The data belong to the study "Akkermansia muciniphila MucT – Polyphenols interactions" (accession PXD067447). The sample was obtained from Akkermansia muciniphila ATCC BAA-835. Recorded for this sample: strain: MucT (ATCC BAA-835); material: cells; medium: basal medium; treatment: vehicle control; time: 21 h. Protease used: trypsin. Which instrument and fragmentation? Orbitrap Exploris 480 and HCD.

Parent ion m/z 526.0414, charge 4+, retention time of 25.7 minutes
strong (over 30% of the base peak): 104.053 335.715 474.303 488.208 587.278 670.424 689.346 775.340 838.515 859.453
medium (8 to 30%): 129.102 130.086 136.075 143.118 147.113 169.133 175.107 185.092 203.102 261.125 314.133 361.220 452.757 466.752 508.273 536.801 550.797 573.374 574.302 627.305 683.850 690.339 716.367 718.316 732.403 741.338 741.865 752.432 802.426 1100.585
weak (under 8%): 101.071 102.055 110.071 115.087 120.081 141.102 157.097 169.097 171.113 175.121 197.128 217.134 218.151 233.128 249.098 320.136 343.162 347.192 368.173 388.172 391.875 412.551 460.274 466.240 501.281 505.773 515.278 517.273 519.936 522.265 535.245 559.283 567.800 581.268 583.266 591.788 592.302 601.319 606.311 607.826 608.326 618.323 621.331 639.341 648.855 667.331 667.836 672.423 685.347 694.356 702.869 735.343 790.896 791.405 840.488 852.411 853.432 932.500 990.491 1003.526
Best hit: TTEPYGKKNPFPAPVLSVR - 90%
Formula: C97H153N25O27; Precursor error: -0.1 ppm; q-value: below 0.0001; Source protein: assimilatory sulfite reductase (NADPH) (Amuc_0631, B2UPJ1); Organism: Akkermansia muciniphila; Neutral mass: 2100.136 Da; Residues the ladder does not order: E3-F11, P12-A13, S17-V18
Ions assigned: 102.055 -> Imm-E | 120.081 -> Imm-F | 136.075 -> Imm-Y | 175.107 -> a2 | 175.121 -> y1 | 185.092 -> b2-H2O | 203.102 -> b2 | 314.133 -> b3-H2O | 335.715 -> y6++ | 361.220 -> y3 | 474.303 -> y4 | 573.374 -> y5 | 670.424 -> y6 | 716.367 -> b13++ | 838.515 -> y8